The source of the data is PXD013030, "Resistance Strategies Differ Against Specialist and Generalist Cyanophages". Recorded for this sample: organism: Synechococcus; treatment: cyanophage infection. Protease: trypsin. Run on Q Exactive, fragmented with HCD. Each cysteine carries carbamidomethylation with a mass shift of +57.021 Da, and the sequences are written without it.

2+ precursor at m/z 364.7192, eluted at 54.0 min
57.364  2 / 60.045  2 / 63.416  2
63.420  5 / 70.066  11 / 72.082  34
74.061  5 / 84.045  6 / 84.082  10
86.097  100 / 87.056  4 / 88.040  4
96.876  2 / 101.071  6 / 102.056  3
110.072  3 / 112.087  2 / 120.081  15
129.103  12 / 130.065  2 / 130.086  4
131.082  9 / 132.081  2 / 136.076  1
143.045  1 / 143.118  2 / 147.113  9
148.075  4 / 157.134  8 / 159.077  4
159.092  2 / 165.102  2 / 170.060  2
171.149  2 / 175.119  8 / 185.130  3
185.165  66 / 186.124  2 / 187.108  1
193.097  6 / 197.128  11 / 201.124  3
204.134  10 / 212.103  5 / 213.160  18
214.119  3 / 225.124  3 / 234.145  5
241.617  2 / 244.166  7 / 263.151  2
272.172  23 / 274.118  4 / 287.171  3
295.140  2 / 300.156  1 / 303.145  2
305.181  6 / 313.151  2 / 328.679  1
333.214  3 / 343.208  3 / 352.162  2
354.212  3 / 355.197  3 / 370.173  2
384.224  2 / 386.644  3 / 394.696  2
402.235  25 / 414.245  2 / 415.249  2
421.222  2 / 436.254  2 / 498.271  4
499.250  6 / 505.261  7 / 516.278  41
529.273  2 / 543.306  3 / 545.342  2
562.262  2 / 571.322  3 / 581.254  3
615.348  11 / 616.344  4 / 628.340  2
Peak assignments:
mz,ion
86.097,L/I immonium
185.165,a2+
516.278,y5+
72.082,V immonium
402.235,y4+
213.160,b2+
129.103,y1-H2O+
615.348,y6+
70.066,P immonium
84.082,K-NH3 immonium
204.134,y2+
147.113,y1+
131.082,int TG-CO
499.250,y5-NH3+
305.181,y3+
212.103,int NP
74.061,T immonium
159.077,int TG
498.271,y5-H2O+
130.086,y1-NH3+
87.056,N immonium
214.119,int VN
287.171,y3-H2O+
384.224,y4-H2O+
186.124,y2-H2O+
313.151,int NPT
295.140,int NPT-H2O
370.173,int NPTG
187.108,y2-NH3+
Peptide: LVNPTGK 99%
Calculated monoisotopic mass: 727.4228 Da
Matched intensity: 66%
Cleavages seen: 6 of 6
Precursor neutral mass: 727.424 Da